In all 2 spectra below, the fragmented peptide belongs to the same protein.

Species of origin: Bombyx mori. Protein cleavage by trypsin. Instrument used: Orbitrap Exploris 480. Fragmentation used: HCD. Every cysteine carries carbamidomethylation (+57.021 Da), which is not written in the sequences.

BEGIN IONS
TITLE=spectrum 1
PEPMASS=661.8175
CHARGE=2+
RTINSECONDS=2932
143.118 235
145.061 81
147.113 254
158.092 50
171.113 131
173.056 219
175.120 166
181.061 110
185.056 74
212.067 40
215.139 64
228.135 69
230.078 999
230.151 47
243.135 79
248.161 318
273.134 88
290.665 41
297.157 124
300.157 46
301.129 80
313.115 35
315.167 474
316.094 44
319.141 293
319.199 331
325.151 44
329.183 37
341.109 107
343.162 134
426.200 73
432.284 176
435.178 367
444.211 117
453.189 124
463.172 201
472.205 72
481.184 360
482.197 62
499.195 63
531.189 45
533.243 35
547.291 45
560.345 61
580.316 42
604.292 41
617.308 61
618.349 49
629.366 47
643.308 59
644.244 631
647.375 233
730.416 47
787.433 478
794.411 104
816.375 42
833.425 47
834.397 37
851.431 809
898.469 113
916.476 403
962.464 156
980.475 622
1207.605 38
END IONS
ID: N[Deamidated]GGLEGM[Oxidation]SQLATK, probability 99%
Peaks accounted for:
y1	147.113
y2	248.161
y3	319.199
y4	432.284
y5	560.345
y6	647.375
y7	794.411
y8	851.431
y9	980.475
y12	1207.605
b2	173.056
b3	230.078
b4	343.162
b5	472.205
y2-H2O	230.151
y6-H2O	629.366
y7-CH4SO	730.416
y8-CH4SO	787.433
y8-H2O	833.425
y9-CH4SO	916.476
y9-H2O	962.464
b3-H2O	212.067
b4-H2O	325.151
a2	145.061
a4	315.167
a5	444.211
int. GL-CO	143.118
int. GL	171.113
int. LE-CO	215.139
int. GGL	228.135
int. LE	243.135
int. GLE	300.157
int. SQL	329.183

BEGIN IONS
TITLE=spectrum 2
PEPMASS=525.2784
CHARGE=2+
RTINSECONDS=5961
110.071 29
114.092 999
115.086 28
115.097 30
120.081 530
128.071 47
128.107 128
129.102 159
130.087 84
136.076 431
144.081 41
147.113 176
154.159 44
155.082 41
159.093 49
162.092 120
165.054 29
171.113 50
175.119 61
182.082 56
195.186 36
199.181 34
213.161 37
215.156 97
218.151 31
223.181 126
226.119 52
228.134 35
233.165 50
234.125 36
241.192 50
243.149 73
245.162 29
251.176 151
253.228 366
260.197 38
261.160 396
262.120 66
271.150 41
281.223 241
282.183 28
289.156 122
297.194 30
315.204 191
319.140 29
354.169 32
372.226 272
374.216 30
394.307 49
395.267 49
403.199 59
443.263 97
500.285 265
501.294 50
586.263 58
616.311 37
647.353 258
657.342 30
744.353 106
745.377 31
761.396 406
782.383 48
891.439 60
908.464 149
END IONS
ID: [Acetyl]-VFNFGAGPAK, probability 85% / another sequence or form, probability 15%
Peaks accounted for:
y1	147.113
y2	218.151
y3	315.204
y4	372.226
y5	443.263
y6	500.285
y7	647.353
y8	761.396
y9	908.464
b2	289.156
b3	403.199
y1-H2O	129.102
y1-NH3	130.087
y3-H2O	297.194
y9-NH3	891.439
a1	114.092
a2	261.160
int. GP	155.082
int. AGP	226.119
int. FN-CO	234.125
int. FN	262.120
int. NFG	319.140
imm F	120.081
a1 13C	115.097

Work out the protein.
Phosphoserine aminotransferase (692964, Q2F5M8).

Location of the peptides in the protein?
VFNFGAGPAK (4-13), NGGLEGMSQLATK (256-268).

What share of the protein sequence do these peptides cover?
In residues: 23 of 364, or 6%.